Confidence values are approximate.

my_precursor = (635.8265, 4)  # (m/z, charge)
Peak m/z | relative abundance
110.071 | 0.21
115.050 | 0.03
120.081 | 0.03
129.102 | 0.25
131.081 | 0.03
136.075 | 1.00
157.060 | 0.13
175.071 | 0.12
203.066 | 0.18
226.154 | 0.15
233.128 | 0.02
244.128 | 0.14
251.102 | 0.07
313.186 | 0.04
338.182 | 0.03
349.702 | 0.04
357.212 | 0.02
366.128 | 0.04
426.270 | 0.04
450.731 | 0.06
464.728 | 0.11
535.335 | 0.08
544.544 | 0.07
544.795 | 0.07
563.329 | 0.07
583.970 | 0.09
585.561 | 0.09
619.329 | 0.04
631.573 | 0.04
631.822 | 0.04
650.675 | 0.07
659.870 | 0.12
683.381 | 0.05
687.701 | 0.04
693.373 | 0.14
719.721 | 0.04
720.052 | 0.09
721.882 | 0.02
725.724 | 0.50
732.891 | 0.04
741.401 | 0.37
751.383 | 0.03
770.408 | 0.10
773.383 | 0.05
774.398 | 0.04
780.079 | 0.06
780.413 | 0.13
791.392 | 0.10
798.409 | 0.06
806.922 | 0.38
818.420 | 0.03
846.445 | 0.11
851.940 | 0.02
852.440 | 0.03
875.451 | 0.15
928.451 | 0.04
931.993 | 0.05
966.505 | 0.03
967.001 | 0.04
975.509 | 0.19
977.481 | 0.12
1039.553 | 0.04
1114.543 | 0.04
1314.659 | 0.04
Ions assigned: 244.128 [y_2 +PQ] | 751.383 [y_6] | 659.870 [y_11++] | 741.401 [y_12++ +Y] | 806.922 [y_13++ +M] | 875.451 [y_14++ +H] | 583.970 [y_14+++] | 931.993 [y_15++ +L] | 975.509 [y_16++ +S] | 650.675 [y_16+++] | 1039.553 [y_17++ +K] | 693.373 [y_17+++] | 725.724 [y_18+++ +P] | 544.544 [y_18++++] | 780.079 [y_19+++ +Y] | 818.420 [y_20+++ +D] | 203.066 [b_2 +SD] | 366.128 [b_3 +Y] | 791.392 [b_7] | 928.451 [b_8 +H] | 464.728 [b_8++] | 619.329 [y_5-NH3] | 732.891 [y_12-NH3++] | 798.409 [y_13-NH3++] | 966.505 [y_16-H2O++] | 967.001 [y_16-NH3++] | 773.383 [b_7-H2O] | 175.071 [a_2] | 631.573 [prec-NH3++++] | 226.154 [internal PK] | 313.186 [internal PKS] | 338.182 [internal SLH] | 426.270 [internal PKSL] | 563.329 [internal PKSLH] | 110.071 [imm H] | 136.075 [imm Y] | 544.795 [y_18++++ M+1] | 631.822 [prec-NH3++++ M+1] | 780.413 [y_19+++ M+1]
Best match: SDYPKSLHMYANRLLDHRVPQ
Confidence: 0.99
Could also be: none close
Mods: none
Formula: C112H174N34O32S
Calculated monoisotopic mass: 2539.2754 Da
Matched intensity: 76%
Backbone bonds with an ion: 12 of 20
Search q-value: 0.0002
Protein: Apolipoprotein B-100 (APOB, P04114)
Neutral mass: 2539.277 Da

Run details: The sample was taken from Homo sapiens. Recorded for this sample: material: tumor tissue; clinical group: clear cell renal cell carcinoma; extract: HLA class II peptides (Tü39 and L243 immunoprecipitation). Peptides analyzed as is, no protease digest. Fragment spectra were generated by HCD and measured on LTQ Orbitrap.